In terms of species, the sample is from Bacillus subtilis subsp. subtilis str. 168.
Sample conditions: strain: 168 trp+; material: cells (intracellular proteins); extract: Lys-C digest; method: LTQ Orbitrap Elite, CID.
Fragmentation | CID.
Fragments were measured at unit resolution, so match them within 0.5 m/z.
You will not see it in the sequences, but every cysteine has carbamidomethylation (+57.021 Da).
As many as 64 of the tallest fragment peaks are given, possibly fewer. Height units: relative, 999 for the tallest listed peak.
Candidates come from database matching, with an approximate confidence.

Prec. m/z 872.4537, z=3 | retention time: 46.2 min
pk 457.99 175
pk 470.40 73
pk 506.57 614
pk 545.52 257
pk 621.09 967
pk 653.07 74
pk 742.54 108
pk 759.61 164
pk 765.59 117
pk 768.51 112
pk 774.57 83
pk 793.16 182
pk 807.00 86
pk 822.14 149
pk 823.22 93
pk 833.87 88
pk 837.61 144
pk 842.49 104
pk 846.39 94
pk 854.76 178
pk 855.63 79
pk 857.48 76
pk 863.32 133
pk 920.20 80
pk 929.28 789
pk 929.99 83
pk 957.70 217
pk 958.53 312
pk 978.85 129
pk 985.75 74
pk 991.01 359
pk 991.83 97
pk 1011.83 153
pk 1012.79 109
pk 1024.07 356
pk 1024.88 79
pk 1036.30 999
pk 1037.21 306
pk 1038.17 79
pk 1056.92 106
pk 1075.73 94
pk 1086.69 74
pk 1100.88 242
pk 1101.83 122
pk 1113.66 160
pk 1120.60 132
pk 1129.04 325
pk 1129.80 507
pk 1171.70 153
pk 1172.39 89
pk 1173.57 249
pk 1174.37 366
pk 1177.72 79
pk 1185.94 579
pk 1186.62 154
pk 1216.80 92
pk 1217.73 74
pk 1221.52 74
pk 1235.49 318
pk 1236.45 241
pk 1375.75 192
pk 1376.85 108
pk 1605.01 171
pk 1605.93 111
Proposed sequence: LRPFLLRDGGDCELVDVDEGIVK - 99%
Modified residues: only the fixed ones
Calculated monoisotopic mass: 2614.3425 Da
Neutral mass: 2614.339 Da
Annotated peaks: y5 (545.52); y7 (759.61); y10 (1086.69); y12 (1375.75); y14++ (774.57); y15 (1605.01); y21++ (1173.57); b8 (1011.83); b8++ (506.57); b11++ (621.09); b14++ (822.14); b16++ (929.28); b17++ (978.85); b17+++ (653.07); b18++ (1036.30); b19++ (1100.88); b20++ (1129.04); b21++ (1185.94); b22++ (1235.49); y7-NH3 (742.54); y8-NH3 (857.48); b16-H2O++ (920.20); b13++ or y14-H2O++ (765.59); b8 13C (1012.79); y12 13C (1376.85); y15 13C (1605.93)